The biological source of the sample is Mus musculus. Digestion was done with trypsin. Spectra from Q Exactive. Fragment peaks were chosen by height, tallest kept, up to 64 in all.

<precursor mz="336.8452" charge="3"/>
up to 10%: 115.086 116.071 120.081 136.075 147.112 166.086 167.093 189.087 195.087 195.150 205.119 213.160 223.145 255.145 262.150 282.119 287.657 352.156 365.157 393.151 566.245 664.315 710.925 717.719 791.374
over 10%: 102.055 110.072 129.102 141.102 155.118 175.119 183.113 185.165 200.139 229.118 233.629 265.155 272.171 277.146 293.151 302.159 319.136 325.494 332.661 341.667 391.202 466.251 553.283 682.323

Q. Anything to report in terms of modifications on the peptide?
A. The answer is no.

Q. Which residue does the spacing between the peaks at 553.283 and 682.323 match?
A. Measured gap 129.040 versus residue mass 129.043: a match to glutamate (E).

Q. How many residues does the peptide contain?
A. Length: 9 residues.

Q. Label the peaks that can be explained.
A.
175.119	y1
272.171	y2
205.119	y3^2
466.251	y4
233.629	y4^2
553.283	y5
277.146	y5^2
682.323	y6
341.667	y6^2
391.202	y7^2
255.145	y2-NH3
664.315	y6-H2O
332.661	y6-H2O^2
200.139	a2
167.093	GH-CO internal
185.165	LV-CO internal
195.087	GH internal
213.160	LV internal
229.118	VE internal
282.119	SGH internal
102.055	Imm-E
110.072	Imm-H

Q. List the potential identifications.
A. NLVESGHPR
Probability: 99%